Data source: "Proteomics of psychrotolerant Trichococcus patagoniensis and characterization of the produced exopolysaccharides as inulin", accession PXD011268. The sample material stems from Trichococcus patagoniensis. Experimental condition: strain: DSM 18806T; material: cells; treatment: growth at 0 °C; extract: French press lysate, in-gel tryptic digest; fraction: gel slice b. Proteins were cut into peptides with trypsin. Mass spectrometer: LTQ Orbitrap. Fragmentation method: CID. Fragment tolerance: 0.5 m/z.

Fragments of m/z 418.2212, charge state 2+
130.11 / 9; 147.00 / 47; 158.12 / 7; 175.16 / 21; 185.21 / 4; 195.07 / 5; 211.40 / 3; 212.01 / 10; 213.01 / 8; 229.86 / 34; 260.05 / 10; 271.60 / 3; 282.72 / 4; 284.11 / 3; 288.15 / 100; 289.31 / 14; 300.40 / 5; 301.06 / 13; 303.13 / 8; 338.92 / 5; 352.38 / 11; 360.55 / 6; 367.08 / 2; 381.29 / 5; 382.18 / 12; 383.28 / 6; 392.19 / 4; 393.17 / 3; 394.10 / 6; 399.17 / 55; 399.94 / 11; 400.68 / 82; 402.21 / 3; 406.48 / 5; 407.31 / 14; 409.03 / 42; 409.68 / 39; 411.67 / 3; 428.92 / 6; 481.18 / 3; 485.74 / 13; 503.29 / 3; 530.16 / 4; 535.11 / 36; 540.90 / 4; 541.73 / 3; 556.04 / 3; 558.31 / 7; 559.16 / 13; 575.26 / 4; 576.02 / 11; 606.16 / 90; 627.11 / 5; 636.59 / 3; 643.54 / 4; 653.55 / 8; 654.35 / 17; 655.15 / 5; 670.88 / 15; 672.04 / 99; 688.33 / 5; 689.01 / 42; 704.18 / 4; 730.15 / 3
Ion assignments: 147.00 is y1; 260.05 is y2; 535.11 is y4; 606.16 is y5; 360.55 is y6(2+); 229.86 is b2; 301.06 is b3; 428.92 is b4; 576.02 is b5; 689.01 is b6; 212.01 is b2-18; 409.03 is precursor-18(2+)
Match: DNAQFIK
Posterior probability: 0.99
Modifications: none; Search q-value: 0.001; Taxon: Trichococcus patagoniensis; Stretches of unproven order: none